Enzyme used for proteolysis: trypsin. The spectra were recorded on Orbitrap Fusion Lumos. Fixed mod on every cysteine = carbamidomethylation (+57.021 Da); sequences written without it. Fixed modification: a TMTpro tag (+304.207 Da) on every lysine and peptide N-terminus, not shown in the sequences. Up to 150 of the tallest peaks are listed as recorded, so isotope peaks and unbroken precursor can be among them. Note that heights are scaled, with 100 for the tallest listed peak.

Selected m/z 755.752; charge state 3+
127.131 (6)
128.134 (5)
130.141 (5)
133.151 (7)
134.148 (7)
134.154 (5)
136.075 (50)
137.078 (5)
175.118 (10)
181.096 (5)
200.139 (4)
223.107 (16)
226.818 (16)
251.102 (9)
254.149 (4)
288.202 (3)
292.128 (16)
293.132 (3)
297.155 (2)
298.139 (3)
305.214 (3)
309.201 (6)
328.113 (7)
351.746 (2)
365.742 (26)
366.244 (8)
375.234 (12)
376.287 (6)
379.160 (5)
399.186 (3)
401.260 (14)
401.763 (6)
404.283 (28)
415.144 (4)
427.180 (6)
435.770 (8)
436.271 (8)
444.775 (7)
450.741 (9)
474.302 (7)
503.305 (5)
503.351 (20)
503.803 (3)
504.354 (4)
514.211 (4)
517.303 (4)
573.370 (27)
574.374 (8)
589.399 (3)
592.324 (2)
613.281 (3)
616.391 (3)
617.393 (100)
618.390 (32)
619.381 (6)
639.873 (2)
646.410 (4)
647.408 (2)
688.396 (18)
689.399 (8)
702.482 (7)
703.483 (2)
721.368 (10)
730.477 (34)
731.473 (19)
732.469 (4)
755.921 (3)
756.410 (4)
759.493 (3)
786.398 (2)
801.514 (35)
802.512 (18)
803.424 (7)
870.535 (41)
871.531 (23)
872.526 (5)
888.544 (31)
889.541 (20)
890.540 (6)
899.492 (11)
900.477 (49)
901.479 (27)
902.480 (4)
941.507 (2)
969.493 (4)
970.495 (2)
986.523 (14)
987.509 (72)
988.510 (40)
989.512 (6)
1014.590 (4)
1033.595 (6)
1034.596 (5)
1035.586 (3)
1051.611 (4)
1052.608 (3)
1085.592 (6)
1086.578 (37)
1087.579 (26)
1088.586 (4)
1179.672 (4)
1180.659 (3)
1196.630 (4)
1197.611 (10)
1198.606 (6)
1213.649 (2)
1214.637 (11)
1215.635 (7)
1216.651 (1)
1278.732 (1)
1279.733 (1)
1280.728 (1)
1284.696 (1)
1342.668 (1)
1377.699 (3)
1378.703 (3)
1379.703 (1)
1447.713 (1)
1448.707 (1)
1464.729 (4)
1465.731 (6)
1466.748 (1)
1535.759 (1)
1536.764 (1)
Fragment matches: 175.118: y1, 288.202: y2, 375.234: y3, 474.302: y4, 573.370: y5, 688.396: y6, 803.424: y7, 900.477: y8, 450.741: y8^2, 987.509: y9, 1086.578: y10, 1214.637: y11, 1377.699: y12, 1464.729: y13, 1535.759: y14, 404.283: b1, 503.351: b2, 617.393: b3, 730.477: b4, 801.514: b5, 888.544: b6, 1051.611: b7, 1179.672: b8, 1278.732: b9, 786.398: y7-17, 969.493: y9-18, 1196.630: y11-18, 1197.611: y11-17, 1447.713: y13-17, 870.535: b6-18, 1033.595: b7-18, 376.287: a1, 589.399: a3, 702.482: a4, 223.107: internal SY-28, 251.102: internal SY, 292.128: internal YQ, 328.113: internal PN(deam)D, 379.160: internal SYQ, 399.186: internal VSPN(deam), 415.144: internal SPN(deam)D, 427.180: internal PN(deam)DV, 613.281: internal PN(deam)DVVS, 136.075: immonium Y, 305.214: tag ion, 127.131: tag reporter, 128.134: tag reporter, 130.141: tag reporter, 133.151: tag reporter, 134.148: tag reporter, 134.154: tag reporter, 137.078: immonium Y M+1, 293.132: internal YQ M+1, 504.354: b2 M+1, 574.374: y5 M+1, 689.399: y6 M+1, 703.483: a4 M+1, 802.512: b5 M+1, 871.531: b6-18 M+1, 872.526: b6-18 M+2, 889.541: b6 M+1, 890.540: b6 M+2, 901.479: y8 M+1, 902.480: y8 M+2, 970.495: y9-18 M+1, 988.510: y9 M+1, 989.512: y9 M+2, 1034.596: b7-18 M+1, 1052.608: b7 M+1, 1087.579: y10 M+1, 1088.586: y10 M+2, 1198.606: y11-17 M+1, 1215.635: y11 M+1, 1279.733: b9 M+1, 1280.728: b9 M+2, 1378.703: y12 M+1, 1379.703: y12 M+2, 1448.707: y13-17 M+1, 1465.731: y13 M+1, 1536.764: y14 M+1
Assignment: VVNIASYQVSPN(deam)DVVSIR
Confidence: almost certain, 99%
Elemental formula: C94[13C]7H166N24[15N]2O32; Calculated monoisotopic mass: 2264.2337 Da; Matched intensity: 78%; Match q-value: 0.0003